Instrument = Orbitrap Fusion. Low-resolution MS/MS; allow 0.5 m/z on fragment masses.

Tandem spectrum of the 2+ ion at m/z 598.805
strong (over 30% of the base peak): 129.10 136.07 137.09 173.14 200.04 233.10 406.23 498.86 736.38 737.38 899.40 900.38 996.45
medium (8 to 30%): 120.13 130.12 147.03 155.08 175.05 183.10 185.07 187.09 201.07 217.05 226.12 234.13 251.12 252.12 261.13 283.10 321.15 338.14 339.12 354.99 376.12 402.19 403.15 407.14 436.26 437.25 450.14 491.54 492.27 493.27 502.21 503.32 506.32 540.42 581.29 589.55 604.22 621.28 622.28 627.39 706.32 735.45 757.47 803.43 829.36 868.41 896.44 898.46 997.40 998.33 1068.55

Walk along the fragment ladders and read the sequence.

For the precursor at m/z 598.805 in charge state 2+, the neutral mass is 1195.595 Da.

The y series is read from the C-terminus and starts from water plus a proton (19.018):
y(n) 155.08: +136.06 = a stretch that the mass alone does not identify
y(n) 252.12: +97.04 = P
y(n) 406.23: +154.11 = a gap, perhaps G + P
y(n) 493.27: +87.04 = S
y(n) 621.28: +128.01 = K/Q
y(n) 736.38: +115.10 = D
y(n) 899.40: +163.02 = Y
y(n) 996.45: +97.05 = P
How far from the last y ion to MH+? 200.15 = a gap, perhaps A + E, or L/I + S, or T + V

Together the steps give {200.15}PYD(K/Q)S{154.11}P{136.06}, with each open stretch written as its mass.

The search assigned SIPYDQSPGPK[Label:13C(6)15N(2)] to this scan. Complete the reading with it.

200.15 Da is SI, whose residues add up to 200.116.
154.11 Da is PG, whose residues add up to 154.074.
136.06 Da is K[Label:13C(6)15N(2)], whose residues add up to 136.109.
The peptide's calculated mass is 1195.596 Da.

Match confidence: very strong
Peak annotations: 136.07 imm(Y) | 155.08 y1 | 173.14 a2 | 183.10 b2-H2O | 201.07 b2 | 252.12 y2 | 406.23 y4 | 407.14 y4 iso1 | 450.14 y8++ | 493.27 y5 | 498.86 y9++ | 621.28 y6 | 622.28 y6 iso1 | 736.38 y7 | 737.38 y7 iso1 | 899.40 y8 | 900.38 y8 iso1 | 996.45 y9 | 997.40 y9 iso1